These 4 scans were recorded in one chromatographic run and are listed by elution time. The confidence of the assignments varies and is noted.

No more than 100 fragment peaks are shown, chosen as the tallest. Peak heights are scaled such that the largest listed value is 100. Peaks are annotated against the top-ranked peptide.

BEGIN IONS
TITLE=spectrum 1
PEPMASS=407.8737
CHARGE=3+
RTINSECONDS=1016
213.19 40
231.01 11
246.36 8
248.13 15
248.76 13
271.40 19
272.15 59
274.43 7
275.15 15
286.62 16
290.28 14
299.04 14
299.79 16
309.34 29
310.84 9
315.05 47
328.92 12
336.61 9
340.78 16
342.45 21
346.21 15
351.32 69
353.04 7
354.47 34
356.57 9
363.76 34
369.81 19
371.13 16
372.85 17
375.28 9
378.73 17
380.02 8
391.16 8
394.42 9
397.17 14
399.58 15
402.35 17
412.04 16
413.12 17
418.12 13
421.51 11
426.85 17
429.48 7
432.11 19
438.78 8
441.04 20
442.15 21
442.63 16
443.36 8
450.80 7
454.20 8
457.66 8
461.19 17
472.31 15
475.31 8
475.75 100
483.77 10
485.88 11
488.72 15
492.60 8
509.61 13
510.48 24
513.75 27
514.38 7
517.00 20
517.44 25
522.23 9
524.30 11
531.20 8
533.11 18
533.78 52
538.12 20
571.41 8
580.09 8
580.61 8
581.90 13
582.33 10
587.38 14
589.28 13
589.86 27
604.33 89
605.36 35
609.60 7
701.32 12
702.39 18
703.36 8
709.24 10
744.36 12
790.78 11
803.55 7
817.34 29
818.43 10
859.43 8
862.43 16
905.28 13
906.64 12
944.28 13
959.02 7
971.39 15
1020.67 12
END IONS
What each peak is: no ion series assigned
Interpretation: none found
Neutral mass: 1220.599 Da

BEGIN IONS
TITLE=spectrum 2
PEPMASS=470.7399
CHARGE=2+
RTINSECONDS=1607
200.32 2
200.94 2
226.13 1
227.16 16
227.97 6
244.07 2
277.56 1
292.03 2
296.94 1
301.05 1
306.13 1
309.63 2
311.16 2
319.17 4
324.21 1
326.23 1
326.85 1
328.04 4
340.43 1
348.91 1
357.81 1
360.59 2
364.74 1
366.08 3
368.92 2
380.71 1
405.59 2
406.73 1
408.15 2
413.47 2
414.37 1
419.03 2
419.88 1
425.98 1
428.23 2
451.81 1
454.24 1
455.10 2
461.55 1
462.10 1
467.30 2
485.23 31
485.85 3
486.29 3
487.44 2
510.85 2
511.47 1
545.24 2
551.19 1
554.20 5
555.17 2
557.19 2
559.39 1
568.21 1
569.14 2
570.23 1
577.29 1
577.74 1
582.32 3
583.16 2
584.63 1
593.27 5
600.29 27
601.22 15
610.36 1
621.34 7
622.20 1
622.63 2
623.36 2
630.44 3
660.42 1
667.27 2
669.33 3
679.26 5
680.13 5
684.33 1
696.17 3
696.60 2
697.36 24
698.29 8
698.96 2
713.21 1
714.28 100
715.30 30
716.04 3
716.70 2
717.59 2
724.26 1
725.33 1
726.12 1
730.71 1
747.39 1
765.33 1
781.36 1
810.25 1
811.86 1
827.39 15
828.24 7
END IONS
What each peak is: 827.39 y7 | 697.36 b6 | 227.16 y2-NH3 | 679.26 b6-H2O | 669.33 a6 | 698.29 b6 iso1 | 828.24 y7 iso1
Interpretation: IPEDQNPK
Confidence: moderate, 75%
Close rivals: something unlisted [very weak, 25%]
Neutral mass: 939.465 Da

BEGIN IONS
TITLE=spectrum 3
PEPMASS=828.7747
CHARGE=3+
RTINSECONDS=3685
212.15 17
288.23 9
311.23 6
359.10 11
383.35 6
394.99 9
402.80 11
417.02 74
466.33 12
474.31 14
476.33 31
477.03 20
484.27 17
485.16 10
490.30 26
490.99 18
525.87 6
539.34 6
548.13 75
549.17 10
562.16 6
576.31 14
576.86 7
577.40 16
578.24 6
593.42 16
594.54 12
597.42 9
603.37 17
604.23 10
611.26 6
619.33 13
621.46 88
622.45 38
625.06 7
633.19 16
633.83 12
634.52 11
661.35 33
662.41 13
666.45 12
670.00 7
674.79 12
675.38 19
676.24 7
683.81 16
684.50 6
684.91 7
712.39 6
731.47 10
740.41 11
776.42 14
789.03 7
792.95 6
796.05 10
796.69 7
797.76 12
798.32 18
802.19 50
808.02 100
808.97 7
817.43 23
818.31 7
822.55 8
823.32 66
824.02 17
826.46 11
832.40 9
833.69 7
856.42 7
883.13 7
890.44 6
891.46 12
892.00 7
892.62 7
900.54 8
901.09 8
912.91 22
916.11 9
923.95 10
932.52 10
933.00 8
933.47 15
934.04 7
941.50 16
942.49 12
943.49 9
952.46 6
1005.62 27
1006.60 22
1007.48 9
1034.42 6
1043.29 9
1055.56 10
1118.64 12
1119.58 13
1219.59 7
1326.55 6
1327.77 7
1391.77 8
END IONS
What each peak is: no ion series assigned
Interpretation: no confident match
Neutral mass: 2483.302 Da

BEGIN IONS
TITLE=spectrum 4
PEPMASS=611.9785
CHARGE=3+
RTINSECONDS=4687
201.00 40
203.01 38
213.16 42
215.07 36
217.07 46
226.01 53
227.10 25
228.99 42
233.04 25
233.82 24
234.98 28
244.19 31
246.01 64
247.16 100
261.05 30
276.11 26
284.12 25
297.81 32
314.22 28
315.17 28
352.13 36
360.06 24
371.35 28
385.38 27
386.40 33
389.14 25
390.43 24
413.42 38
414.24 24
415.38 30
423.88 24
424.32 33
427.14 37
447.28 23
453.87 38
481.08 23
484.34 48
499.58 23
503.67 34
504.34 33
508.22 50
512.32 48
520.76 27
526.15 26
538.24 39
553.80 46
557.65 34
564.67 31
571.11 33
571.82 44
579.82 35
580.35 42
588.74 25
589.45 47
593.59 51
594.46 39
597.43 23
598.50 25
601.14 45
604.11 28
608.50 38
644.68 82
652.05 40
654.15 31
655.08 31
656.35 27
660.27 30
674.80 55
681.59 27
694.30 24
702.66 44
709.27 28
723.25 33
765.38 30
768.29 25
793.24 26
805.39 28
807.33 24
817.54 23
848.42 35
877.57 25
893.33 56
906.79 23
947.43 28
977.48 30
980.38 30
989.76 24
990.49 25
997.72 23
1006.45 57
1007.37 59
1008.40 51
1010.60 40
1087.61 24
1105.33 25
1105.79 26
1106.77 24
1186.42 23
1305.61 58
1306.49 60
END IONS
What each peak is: no ion series assigned
Interpretation: none found
Neutral mass: 1832.914 Da

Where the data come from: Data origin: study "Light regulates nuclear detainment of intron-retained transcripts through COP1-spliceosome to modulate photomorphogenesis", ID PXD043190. Species: Arabidopsis thaliana. Sample details: genotype: DCS5 overexpression (YFP tag); treatment: immunoprecipitation bait DCS5 (YFP tag). Protease: trypsin. Note that the data were acquired on Orbitrap Fusion with HCD fragmentation. The fragment scans are low resolution (about ±0.5 m/z).